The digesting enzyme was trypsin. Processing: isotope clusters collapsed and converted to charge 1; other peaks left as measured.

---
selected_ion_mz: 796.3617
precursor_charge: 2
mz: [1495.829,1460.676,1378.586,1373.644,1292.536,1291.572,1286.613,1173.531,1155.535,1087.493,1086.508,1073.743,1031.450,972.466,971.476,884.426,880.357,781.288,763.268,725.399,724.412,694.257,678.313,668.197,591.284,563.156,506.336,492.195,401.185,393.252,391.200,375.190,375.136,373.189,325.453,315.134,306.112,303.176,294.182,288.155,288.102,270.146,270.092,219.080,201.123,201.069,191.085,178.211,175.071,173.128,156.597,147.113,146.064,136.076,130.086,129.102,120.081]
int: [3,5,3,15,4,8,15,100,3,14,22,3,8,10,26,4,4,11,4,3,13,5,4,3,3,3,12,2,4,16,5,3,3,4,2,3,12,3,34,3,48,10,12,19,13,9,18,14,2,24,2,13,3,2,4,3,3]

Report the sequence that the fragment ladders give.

Precursor at m/z 796.3617 and 2+, hence neutral mass 1590.709 Da.

y ions, from the C-terminus, starting at water plus a proton (19.018):
y1 147.113: +128.095 = K
y2 294.182: +147.069 = F
y3 393.252: +99.070 = V
y4 506.336: +113.084 = L/I
y6 724.412: +218.076 = perhaps A + M(+15.99), or M + S (order unknown)
y7 884.426: +160.014 = C(+57.02)
y8 971.476: +87.050 = S
y9 1086.508: +115.032 = D
y10 1173.531: +87.023 = S
y11 1286.613: +113.082 = L/I
y12 1373.644: +87.031 = S
y13 1460.676: +87.032 = S
MH+ exceeds the last y ion by 131.04, corresponding to M

b series, read from the N-terminus, beginning at a proton (1.007):
b2 219.080: +218.073 = perhaps A + M(+15.99), or M + S (order unknown)
b3 306.112: +87.032 = S

The steps fix MSSLSDSC(+57.02)<gap 218.076>LVFK, where a mass stands for residues that they leave open. Any L could be I.

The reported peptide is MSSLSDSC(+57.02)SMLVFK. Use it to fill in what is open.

218.076: SM, 218.073 by calculation
Whole peptide: calculated 1590.709 Da, measured 1590.709.

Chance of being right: 99%
Peak annotations: 147.113: y_1, 294.182: y_2, 393.252: y_3, 506.336: y_4, 724.412: y_6, 884.426: y_7, 971.476: y_8, 1086.508: y_9, 1173.531: y_10, 1286.613: y_11, 1373.644: y_12, 1460.676: y_13, 219.080: b_2, 306.112: b_3, 129.102: y_1-H2O, 130.086: y_1-NH3, 1155.535: y_10-H2O, 678.313: y_12-H2O^2+, 201.069: b_2-H2O, 288.102: b_3-H2O, 401.185: b_4-H2O, 191.085: a_2, 173.128: int(SL-CO), 175.071: int(SS), 201.123: int(SL), 270.146: int(SSL-H2O), 288.155: int(SSL), 375.190: int(SSLS), 492.195: int(C(+57.02)SML), 120.081: imm F